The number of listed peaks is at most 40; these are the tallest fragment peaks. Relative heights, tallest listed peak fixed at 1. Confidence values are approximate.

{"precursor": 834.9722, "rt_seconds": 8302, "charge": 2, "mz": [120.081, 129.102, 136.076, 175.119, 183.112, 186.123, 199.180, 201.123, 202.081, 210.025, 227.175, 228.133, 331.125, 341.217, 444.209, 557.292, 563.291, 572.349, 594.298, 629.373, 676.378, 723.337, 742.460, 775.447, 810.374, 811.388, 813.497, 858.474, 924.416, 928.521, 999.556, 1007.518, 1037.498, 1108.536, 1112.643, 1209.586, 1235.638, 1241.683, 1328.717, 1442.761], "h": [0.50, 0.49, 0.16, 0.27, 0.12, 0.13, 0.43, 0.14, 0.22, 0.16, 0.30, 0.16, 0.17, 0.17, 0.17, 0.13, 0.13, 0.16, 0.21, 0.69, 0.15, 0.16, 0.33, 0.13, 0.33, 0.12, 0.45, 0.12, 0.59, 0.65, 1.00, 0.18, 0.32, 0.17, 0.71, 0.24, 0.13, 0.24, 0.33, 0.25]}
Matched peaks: 175.119 is y1 | 572.349 is y5 | 629.373 is y6 | 742.460 is y7 | 813.497 is y8 | 928.521 is y9 | 999.556 is y10 | 1112.643 is y11 | 1241.683 is y12 | 1328.717 is y13 | 1442.761 is y14 | 227.175 is b2 | 341.217 is b3 | 557.292 is b5 | 199.180 is a2 | 202.081 is internal NS | 228.133 is internal LN | 331.125 is internal NSE | 444.209 is internal LNSE
Peptide matches:
1. LLNSELADALGGLLNR [0.90]
Matched intensity: 59%
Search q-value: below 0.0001
Protein match: Methionine--tRNA ligase, mitochondrial (MARS2, Q96GW9)
Location: 394-409
Organism: Homo sapiens

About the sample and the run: Organisms in this study: Homo sapiens and Mus musculus. Digestion protease: trypsin. The experiment used Q Exactive as its mass spectrometer.